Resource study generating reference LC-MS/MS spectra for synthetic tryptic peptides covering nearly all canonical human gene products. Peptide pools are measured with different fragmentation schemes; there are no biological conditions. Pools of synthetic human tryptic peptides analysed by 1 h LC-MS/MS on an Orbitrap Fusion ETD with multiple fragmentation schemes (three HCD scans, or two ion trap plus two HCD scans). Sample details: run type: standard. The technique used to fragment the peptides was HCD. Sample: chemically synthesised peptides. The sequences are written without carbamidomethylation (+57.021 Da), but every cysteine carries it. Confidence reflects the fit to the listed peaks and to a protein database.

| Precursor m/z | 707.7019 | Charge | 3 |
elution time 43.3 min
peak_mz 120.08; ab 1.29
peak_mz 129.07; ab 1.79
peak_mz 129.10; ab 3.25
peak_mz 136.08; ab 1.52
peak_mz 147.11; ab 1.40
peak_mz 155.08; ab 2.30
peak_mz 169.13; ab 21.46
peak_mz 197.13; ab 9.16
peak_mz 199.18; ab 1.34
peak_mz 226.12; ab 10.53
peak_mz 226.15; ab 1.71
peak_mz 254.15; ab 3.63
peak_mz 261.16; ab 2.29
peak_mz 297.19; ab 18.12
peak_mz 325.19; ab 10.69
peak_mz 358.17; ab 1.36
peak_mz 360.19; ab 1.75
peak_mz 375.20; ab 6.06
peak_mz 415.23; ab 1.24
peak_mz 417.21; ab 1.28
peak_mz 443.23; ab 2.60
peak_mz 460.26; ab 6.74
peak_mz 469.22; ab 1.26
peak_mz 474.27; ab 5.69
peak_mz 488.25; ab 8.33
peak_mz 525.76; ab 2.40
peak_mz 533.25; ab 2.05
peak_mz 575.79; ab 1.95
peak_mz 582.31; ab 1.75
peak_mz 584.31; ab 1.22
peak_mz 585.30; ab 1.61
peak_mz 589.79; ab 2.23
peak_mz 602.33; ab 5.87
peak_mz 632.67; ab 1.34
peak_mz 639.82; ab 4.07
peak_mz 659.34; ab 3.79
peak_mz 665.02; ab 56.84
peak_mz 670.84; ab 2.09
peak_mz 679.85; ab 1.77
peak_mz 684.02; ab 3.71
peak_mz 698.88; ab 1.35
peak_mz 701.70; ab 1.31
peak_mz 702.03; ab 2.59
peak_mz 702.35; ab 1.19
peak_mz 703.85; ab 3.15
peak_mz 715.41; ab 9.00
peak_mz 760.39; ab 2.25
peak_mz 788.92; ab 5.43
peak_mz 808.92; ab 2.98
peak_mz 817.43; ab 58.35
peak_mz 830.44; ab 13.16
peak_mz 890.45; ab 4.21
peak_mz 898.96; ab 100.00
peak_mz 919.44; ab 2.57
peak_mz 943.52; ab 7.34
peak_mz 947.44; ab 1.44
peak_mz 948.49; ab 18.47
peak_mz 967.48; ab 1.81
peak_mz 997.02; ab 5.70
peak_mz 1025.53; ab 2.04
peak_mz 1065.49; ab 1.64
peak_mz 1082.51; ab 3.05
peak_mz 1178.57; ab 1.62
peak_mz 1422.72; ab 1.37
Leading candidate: AGPVYGFRGCILDLQVNNK, 99%
Modified residues: only the fixed ones; Elemental formula: C94H149N27O27S; Explained intensity: 92%; Backbone bonds with an ion: 15 of 18
Identified fragments: y(1) = 147.11, y(2) = 261.16, y(3) = 375.20, y(4) = 474.27, y(5) = 602.33, y(6) = 715.41, y(7) = 830.44, y(8) = 943.52, y(13)^2+ = 788.92, y(14)^2+ = 817.43, y(15)^2+ = 898.96, y(16)^2+ = 948.49, y(16)^3+ = 632.67, y(17)^2+ = 997.02, y(17)^3+ = 665.02, y(18)^2+ = 1025.53, y(18)^3+ = 684.02, b(2) = 129.07, b(3) = 226.12, b(4) = 325.19, b(5) = 488.25, b(10) = 1065.49, b(10)^2+ = 533.25, b(11) = 1178.57, b(11)^2+ = 589.79, b(13)^2+ = 703.85, b(14)^2+ = 760.39, y(1)-H2O = 129.10, y(3)-NH3 = 358.17, y(5)-NH3 = 585.30, y(14)-NH3^2+ = 808.92, y(15)-NH3^2+ = 890.45, a(4) = 297.19, a(5) = 460.26, precursor-H2O^3+ = 701.70, precursor-NH3^3+ = 702.03, internal GP = 155.08, internal PV-CO = 169.13, internal PV = 197.13, internal GPV = 254.15, internal PVY = 360.19, internal GPVY = 417.21, Imm-F = 120.08, Imm-Y = 136.08